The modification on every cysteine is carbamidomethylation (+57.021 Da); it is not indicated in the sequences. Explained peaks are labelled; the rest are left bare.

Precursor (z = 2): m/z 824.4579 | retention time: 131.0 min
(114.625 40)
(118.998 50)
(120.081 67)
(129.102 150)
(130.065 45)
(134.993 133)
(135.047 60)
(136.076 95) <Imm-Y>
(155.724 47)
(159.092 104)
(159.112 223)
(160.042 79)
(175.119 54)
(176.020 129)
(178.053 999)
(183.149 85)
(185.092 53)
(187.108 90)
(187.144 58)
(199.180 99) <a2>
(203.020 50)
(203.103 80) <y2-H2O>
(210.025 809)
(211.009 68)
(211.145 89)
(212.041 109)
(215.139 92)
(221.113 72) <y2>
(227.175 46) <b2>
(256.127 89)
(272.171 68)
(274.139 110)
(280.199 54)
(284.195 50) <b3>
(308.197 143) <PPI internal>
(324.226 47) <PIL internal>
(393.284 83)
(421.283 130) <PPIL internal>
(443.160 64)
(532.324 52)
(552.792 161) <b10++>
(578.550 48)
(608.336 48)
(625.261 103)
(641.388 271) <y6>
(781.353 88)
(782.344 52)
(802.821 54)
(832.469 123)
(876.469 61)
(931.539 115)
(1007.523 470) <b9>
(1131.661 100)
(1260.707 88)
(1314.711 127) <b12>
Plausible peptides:
- ILGVKSDYMPPILTT (confidence 0.99)
Chemical formula: C76H126N16O22S
Intensity explained: 26%
Bonds covered: 6 of 14
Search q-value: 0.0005
Observed mass: 1646.901 Da
Order taken from the database: V4-M9, P11-I12

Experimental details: The sample derives from Arabidopsis thaliana. Flower tissue immunoprecipitation, methanol/ammonium acetate precipitation, reduction, alkylation, trypsin digestion; Easy-nanoLC-1000 coupled to Q-Exactive Plus, data-dependent acquisition, 160 min gradient. The sample: material: flowers, immunoprecipitated. enzyme=trypsin.